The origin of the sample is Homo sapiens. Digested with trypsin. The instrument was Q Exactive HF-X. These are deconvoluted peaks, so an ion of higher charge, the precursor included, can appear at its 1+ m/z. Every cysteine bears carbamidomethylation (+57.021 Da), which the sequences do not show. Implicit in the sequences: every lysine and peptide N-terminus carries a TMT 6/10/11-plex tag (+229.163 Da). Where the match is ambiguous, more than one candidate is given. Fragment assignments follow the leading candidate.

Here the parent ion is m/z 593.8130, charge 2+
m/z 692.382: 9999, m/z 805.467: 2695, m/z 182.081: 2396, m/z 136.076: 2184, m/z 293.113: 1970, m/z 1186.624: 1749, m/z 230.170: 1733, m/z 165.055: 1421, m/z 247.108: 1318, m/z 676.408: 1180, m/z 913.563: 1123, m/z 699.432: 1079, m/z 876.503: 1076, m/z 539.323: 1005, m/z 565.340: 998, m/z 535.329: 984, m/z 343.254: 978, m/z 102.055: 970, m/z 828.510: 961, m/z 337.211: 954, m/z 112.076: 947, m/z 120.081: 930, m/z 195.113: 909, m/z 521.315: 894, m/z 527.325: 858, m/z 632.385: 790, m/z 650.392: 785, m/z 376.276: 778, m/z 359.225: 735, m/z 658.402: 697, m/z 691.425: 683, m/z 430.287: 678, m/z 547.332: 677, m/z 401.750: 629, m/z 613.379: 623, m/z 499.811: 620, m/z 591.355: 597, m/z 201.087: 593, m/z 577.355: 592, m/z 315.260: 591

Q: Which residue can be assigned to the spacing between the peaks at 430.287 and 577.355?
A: The gap is 147.068, which matches phenylalanine (F), residue mass 147.068.

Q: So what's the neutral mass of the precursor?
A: 1185.611 Da, the result of (m/z minus 1.00728) times 2.

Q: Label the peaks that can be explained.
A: 102.055 (E immonium), 120.081 (F immonium), 136.076 (Y immonium), 182.081 (y1), 201.087 (AE internal), 230.170 (intact tag), 293.113 (y2-H2O), 315.260 (a1), 343.254 (b1), 430.287 (b2), 577.355 (b3), 692.382 (b4), 805.467 (b5), 876.503 (b6), 1186.624 (precursor)

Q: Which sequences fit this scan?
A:
- ISFDLAEY, probability 99%

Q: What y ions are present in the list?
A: y1.